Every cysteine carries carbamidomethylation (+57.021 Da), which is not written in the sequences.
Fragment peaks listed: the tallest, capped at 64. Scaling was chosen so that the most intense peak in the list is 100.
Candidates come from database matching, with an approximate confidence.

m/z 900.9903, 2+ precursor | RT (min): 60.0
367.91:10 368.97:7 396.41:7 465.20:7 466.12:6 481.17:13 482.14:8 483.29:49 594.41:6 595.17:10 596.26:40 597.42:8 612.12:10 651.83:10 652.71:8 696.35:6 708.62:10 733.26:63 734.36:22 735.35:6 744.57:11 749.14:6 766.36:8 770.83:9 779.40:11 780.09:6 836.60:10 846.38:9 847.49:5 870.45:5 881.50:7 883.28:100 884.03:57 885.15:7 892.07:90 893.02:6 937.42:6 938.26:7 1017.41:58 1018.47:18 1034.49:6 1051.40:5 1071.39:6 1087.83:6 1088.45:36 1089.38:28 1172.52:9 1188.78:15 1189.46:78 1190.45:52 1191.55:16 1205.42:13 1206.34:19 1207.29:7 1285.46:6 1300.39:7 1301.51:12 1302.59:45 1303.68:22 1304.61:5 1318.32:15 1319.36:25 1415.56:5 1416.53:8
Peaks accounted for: 892.07: precursor-H2O^2; 1189.46: y(11); 733.26: y(6); 1017.41: y(9); 1190.45: y(11) isotope; 483.29: y(4); 1302.59: y(12); 596.26: y(5); 1088.45: y(10); 1089.38: y(10) isotope; 1303.68: y(12) isotope; 734.36: y(6) isotope; 1018.47: y(9) isotope; 481.17: b(5)-H2O; 1205.42: b(12); 1301.51: b(13)-NH3; 779.40: y(15)^2; 595.17: b(6)-NH3; 708.62: y(13)^2; 367.91: b(4)-H2O; 836.60: y(16)^2; 612.12: b(6); 651.83: y(12)^2; 1172.52: y(11)-NH3; 846.38: y(7); 597.42: y(5) isotope; 766.36: b(8)-H2O; 465.20: y(4)-H2O; 938.26: b(10)-NH3; 696.35: b(7)-NH3; 1071.39: y(10)-NH3; 937.42: b(10)-H2O; 1051.40: b(11)-NH3; 1415.56: y(13); 847.49: y(7) isotope
Putative peptide: ENAALLTANGLHLSQSR(+6)
Posterior probability: 99%
Elemental formula: C69[13C]6H127N25O26 | Calculated monoisotopic mass: 1799.9585 Da | Error: +4.2 ppm | Explained intensity: 67% | Bond coverage: 11 of 16 | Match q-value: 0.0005 | Protein match: Synaptopodin (Synpo, Q8CC35) | Residues: 271-287 | Measured neutral mass: 1799.966 Da | Order not fixed by the main ion series: N9-G10, S14-R17

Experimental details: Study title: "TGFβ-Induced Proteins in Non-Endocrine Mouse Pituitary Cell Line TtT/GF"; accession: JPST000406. The specimen is from Mus musculus. The sample: strain: TtT/GF; material: cultured cells; silac mix: vehicle (light) and SB431542 TGFβ receptor I inhibitor (heavy); fraction: fraction 15. Digest: trypsin. Instrument for these spectra: LTQ Orbitrap. Fragment masses are of low resolution, good to about 0.5 m/z.